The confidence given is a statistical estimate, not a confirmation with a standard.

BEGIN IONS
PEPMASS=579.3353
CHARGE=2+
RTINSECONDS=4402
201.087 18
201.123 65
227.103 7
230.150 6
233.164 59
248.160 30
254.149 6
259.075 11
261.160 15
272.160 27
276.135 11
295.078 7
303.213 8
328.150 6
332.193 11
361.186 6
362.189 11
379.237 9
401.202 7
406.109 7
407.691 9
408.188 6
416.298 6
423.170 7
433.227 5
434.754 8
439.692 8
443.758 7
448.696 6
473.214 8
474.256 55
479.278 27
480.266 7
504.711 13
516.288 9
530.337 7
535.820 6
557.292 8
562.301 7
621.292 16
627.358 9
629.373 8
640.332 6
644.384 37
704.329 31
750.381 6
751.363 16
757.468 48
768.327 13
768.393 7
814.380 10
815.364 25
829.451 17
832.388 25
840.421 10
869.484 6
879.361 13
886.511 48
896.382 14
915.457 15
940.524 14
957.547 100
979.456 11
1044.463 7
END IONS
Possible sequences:
1. SLAELNNIRK (almost certain)
Calculated mass: 1156.6564 Da | Intensity explained: 44% | Backbone bonds with an ion: 8 of 9 | Source protein: Peptidase M23 (CT0557, Q8KEX5) | Residues: 92-101 | Species: Chlorobaculum tepidum | Measured neutral mass: 1156.656 Da
Matched peaks:
ion	m/z
y2	303.21
y3	416.30
y4	530.34
y5	644.38
y6	757.47
y6^2	379.24
y7	886.51
y7^2	443.76
y8	957.55
y8^2	479.28
y9^2	535.82
b2	201.12
b3	272.16
b4	401.20
y5-NH3	627.36
y7-NH3	869.48
y7-H2O^2	434.75
y8-NH3	940.52
b3-H2O	254.15
internal-AE	201.09
Probable second peptide in the scan: IFQM[Oxidation]M[Oxidation]PETK (2+), giving y2 248.16, b2 261.16, y4 474.26, y5 621.29, y6 768.33, y7 896.38

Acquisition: Sample source (organism): Chlorobaculum tepidum TLS. Sample conditions: material: whole cell lysate; time: 40 hours post incubation. Cleaved with trypsin. Fragmentation type: HCD.